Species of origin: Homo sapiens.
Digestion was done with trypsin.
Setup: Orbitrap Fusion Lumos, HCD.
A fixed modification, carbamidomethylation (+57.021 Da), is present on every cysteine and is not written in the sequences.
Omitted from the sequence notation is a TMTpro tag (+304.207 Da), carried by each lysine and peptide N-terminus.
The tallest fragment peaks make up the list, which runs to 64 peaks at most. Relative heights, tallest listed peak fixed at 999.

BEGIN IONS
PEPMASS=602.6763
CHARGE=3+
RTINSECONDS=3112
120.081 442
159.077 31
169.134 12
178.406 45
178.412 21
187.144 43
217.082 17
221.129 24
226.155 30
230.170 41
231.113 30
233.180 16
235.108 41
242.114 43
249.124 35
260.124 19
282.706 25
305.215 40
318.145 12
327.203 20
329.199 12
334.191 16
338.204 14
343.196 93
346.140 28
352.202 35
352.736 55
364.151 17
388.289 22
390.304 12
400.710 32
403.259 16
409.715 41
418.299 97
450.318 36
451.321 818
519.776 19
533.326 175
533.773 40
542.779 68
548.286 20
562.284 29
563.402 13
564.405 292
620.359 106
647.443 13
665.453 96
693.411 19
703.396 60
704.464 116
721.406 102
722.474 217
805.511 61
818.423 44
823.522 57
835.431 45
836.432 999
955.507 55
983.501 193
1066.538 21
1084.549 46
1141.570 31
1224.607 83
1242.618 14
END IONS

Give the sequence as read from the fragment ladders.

The uncharged mass of the precursor at m/z 602.6763 (3+) is 1805.007 Da.

y series, read from the C-terminus, starting from water plus a proton (19.018):
y1 451.321: +432.303 = K(+304.21)
y2 564.405: +113.084 = L/I
y3 665.453: +101.048 = T
y4 722.474: +57.021 = G
y5 823.522: +101.048 = T
The gap from the last y ion to the whole peptide (MH+) is 982.49, which corresponds to residues not identified by this step

b series, read from the N-terminus, starting from a proton (1.007):
b1 418.299: +417.292 = L/I with the terminal +304.21
b2 533.326: +115.027 = D
b3 620.359: +87.033 = S
b4 721.406: +101.047 = T
b5 836.432: +115.026 = D
b6 983.501: +147.069 = F
b7 1084.549: +101.048 = T
b8 1141.570: +57.021 = G
b9 1242.618: +101.048 = T
From the last b ion up to MH+ less water: 545.39 = perhaps K(+304.21) + L/I (order unknown)

Calculated mass 1805.007 Da; matched peptide LDSTDFTGTIK. Caveat: nothing in these steps tells L from I.

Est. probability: 99%
Peak identities:
ion	m/z
Imm-F	120.081
internal TG	159.077
internal TD	217.082
internal FT-CO	221.129
internal FT-H2O	231.113
internal TGT-H2O	242.114
internal FT	249.124
internal TGT	260.124
y2²⁺	282.706
tag ion	305.215
internal TDF-H2O	346.140
y4-H2O²⁺	352.736
internal TDF	364.151
a1	390.304
y5-H2O²⁺	403.259
b1	418.299
y1	451.321
b2	533.326
y2	564.405
b3	620.359
y3-H2O	647.443
y3	665.453
a4	693.411
b4-H2O	703.396
y4-H2O	704.464
b4	721.406
y4	722.474
y5-H2O	805.511
b5-H2O	818.423
y5	823.522
b5	836.432
a6	955.507
b6	983.501
b7-H2O	1066.538
b7	1084.549
b8	1141.570
b9-H2O	1224.607
b9	1242.618